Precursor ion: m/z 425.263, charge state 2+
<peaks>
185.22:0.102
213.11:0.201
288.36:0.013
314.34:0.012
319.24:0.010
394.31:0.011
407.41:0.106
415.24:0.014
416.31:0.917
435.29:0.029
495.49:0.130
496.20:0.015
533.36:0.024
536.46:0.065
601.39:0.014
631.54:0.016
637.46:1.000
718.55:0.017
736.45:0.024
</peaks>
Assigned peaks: 185.22 = a2, 213.11 = b2, 416.31 = parent-H2O 2+, 435.29 = y3, 536.46 = y4, 637.46 = y5, 736.45 = y6
What it could be:
- IVTTFLR	firm, 99%
PTMs: none; Elemental formula: C40H68N10O10; Explained intensity: 86%; Backbone bonds with an ion: 4 of 6

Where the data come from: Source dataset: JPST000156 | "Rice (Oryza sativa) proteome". Organism: Oryza sativa. The proteins underwent trypsin digestion. Measurements were performed with LTQ Orbitrap as the instrument. The fragment scans are low resolution (about ±0.5 m/z).